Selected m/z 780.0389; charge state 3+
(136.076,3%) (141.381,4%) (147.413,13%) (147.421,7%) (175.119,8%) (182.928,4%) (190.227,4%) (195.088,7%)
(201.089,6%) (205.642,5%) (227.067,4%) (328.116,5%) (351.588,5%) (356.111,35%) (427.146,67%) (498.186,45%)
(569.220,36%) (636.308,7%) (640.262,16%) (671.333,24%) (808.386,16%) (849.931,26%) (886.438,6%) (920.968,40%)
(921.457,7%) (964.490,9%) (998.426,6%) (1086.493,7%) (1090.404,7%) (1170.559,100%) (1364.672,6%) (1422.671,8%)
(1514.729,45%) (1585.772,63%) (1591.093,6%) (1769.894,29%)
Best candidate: (pyro)-QDEAAAALAAATTPQHHHVMER
Reliability: secure, 99%
Also possible: none in contention
PTMs: cyclisation to pyroglutamate on the N-terminus
Elemental formula: C98H152N32O33S
Theoretical neutral mass: 2337.0920 Da
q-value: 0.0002
Protein match: Moesin/ezrin/radixin homolog 1 (LOC113501302, A0A7E5WBV4)
Species: Trichoplusia ni
Precursor neutral mass: 2337.095 Da
Order taken from the database: Q1-D2, A10-T12, P14-H16, H18-E21
Peak labels: 175.119 y1; 201.089 int EA; 227.067 b2; 328.116 a3; 356.111 b3; 427.146 b4; 498.186 b5; 569.220 b6; 636.308 y10^2+; 640.262 b7; 671.333 y5; 808.386 y6; 849.931 y15^2+; 920.968 y17^2+; 1170.559 y9; 1514.729 y13; 1585.772 y14; 1769.894 y16

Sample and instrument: Species listed for the study: Spodoptera frugiperda and Trichoplusia ni. Sample conditions: strain: High Five; material: cells; extract: tryptic peptides, high pH reversed-phase prefractionated; method: MaxQuant Andromeda peak list, HCD FTMS. For digestion, trypsin was used. Charge deconvolution was applied to those fragments whose charge was readable.